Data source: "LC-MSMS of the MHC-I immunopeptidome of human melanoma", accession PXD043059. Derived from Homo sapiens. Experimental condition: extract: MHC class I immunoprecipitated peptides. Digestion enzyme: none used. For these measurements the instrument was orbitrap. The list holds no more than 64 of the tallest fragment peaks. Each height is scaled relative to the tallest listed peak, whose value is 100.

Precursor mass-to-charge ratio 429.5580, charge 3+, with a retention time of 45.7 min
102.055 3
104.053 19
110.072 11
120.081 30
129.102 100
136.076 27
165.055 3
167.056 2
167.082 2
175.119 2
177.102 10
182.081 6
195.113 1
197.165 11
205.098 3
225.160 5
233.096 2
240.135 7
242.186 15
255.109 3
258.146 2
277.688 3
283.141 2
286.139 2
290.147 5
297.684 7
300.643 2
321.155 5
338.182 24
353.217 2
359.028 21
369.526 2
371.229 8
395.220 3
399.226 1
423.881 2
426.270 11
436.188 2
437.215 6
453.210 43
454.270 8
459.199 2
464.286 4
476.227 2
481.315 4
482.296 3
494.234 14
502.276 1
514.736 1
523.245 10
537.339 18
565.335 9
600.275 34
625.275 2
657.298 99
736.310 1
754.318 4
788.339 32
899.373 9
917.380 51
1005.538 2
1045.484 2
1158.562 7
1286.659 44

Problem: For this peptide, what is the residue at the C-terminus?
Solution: Y (tyrosine).

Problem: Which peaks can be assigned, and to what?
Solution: 182.081 y1 | 338.182 y2 | 453.210 y3 | 600.275 y4 | 300.643 y4++ | 657.298 y5 | 788.339 y6 | 917.380 y7 | 459.199 y7++ | 1045.484 y8 | 523.245 y8++ | 1158.562 y9 | 242.186 b2 | 321.155 y2-NH3 | 436.188 y3-NH3 | 899.373 y7-H2O | 514.736 y8-NH3++ | 225.160 b2-NH3 | 481.315 b4-H2O | 482.296 b4-NH3 | 423.881 p-NH3+++ | 1286.659 p | 177.102 internal GF-CO | 205.098 internal GF | 240.135 internal KE-H2O | 258.146 internal KE | 353.217 internal LKE-H2O | 371.229 internal LKE | 476.227 internal GFDR | 102.055 immonium E | 104.053 immonium M | 120.081 immonium F | 136.076 immonium Y

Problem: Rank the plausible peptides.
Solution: KLKEMGFDRY (very strong, 99%)

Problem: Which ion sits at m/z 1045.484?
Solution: The signal at m/z 1045.484 corresponds to y8, namely the last 8 residues (KEMGFDRY), charge 1+.

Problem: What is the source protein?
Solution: Dynein light chain Tctex-type protein 2B (DYNLT2B, Q8WW35), residues 80 to 89.

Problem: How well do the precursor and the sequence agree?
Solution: m/z (calc) = 429.5569; error = +2.5 ppm.

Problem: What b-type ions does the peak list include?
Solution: b2.